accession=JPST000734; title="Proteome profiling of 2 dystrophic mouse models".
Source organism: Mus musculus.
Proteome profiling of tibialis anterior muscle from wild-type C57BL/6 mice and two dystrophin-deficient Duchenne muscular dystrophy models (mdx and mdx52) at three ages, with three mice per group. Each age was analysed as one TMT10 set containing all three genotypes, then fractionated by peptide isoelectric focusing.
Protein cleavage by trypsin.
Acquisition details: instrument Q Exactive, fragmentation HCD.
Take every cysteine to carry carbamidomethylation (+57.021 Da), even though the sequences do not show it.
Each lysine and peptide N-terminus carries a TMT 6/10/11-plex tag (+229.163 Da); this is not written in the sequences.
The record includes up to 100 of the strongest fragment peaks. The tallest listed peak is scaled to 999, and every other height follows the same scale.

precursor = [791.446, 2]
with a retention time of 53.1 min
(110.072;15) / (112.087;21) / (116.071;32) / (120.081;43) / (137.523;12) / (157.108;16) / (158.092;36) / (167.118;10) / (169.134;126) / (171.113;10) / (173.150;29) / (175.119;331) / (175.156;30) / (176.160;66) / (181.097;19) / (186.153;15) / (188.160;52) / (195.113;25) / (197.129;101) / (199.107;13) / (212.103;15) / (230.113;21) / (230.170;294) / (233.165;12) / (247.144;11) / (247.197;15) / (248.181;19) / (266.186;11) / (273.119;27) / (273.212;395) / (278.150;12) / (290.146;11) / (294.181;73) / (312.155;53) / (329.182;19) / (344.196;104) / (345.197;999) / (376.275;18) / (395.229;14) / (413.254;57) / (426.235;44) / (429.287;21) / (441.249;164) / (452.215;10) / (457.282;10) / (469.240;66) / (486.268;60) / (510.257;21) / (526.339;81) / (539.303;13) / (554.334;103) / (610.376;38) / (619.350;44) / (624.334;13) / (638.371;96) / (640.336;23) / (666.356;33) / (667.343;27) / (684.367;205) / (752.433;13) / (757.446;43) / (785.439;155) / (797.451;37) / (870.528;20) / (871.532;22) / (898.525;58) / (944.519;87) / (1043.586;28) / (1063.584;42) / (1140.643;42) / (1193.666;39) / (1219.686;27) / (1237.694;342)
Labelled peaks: 112.09 = imm R-NH3; 120.08 = imm F; 157.11 = y1-H2O+; 158.09 = y1-NH3+; 167.12 = PP-CO internal; 169.13 = PV-CO internal; 171.11 = PT-CO internal; 175.12 = y1+; 181.10 = PT-H2O internal; 195.11 = PP internal; 197.13 = PV internal; 199.11 = PT internal; 230.17 = cleaved tag; 247.14 = VF internal; 273.12 = y2-NH3+; 290.15 = y2+; 294.18 = PPV internal; 312.16 = PVD internal; 344.20 = PVF internal; 345.20 = b1+; 395.23 = PTPV internal; 441.25 = PPVF internal; 457.28 = PVFI internal; 469.24 = y4-NH3+; 486.27 = y4+; 510.26 = PTPVD internal; 539.30 = b3+; 554.33 = PPVFI internal; 610.38 = a4+; 619.35 = y11++; 638.37 = b4+; 666.36 = y6-H2O+; 667.34 = y6-NH3+; 684.37 = y6+; 757.45 = a5+; 785.44 = b5+; 797.45 = y7+; 870.53 = a6+; 871.53 = a6+ 13C; 898.53 = b6+; 944.52 = y8+; 1043.59 = y9+; 1140.64 = y10+; 1193.67 = b9+; 1219.69 = y11-H2O+; 1237.69 = y11+
Candidate peptides:
  DPPVFIPTPVDR [almost certain]
PTMs: only the fixed ones
Chemical formula: C71[13C]4H117N16[15N]O20
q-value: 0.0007
Source protein: MKIAA0225 protein (Nup205, Q6ZQG1)
Position in protein: 1663-1674
Observed mass: 1580.877 Da